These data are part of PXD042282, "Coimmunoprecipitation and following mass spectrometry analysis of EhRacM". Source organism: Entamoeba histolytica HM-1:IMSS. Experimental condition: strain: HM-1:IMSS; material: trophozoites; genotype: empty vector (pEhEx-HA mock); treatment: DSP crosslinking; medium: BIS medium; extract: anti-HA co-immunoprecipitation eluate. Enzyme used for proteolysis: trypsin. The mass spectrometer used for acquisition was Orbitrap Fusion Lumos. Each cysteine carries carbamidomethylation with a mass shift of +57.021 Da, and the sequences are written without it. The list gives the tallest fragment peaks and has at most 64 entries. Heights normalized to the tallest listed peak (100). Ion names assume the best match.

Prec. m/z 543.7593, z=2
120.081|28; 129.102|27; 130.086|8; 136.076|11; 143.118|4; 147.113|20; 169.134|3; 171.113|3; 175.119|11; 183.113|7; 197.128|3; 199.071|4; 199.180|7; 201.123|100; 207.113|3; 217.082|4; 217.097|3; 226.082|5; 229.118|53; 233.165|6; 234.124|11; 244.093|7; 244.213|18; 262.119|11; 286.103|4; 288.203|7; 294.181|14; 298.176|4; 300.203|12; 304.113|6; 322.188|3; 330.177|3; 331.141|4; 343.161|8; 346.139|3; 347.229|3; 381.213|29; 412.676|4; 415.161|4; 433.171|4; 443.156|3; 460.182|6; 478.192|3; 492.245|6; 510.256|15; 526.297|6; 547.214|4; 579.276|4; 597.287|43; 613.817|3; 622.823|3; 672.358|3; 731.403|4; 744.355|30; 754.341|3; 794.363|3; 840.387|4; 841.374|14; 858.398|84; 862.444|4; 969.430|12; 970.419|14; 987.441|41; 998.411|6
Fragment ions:
m/z 147.113: y1
m/z 294.181: y2
m/z 381.213: y3
m/z 510.256: y4
m/z 597.287: y5
m/z 744.355: y6
m/z 858.398: y7
m/z 987.441: y8
m/z 229.118: b2
m/z 343.161: b3
m/z 129.102: y1-H2O
m/z 130.086: y1-NH3
m/z 492.245: y4-H2O
m/z 579.276: y5-H2O
m/z 840.387: y7-H2O
m/z 841.374: y7-NH3
m/z 969.430: y8-H2O
m/z 970.419: y8-NH3
m/z 201.123: a2
m/z 199.071: SE-H2O internal
m/z 217.082: SE internal
m/z 226.082: EN-H2O internal
m/z 234.124: NF-CO internal
m/z 244.093: EN internal
m/z 262.119: NF internal
m/z 286.103: SES-H2O internal
m/z 304.113: SES internal
m/z 478.192: ENFS internal
m/z 120.081: imm F
Suggested sequence: VENFSESFK
How sure: very strong, 99%
Calculated monoisotopic mass: 1085.5029 Da
Cleavages seen: 8 of 8
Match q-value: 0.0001
Stretches of unproven order: none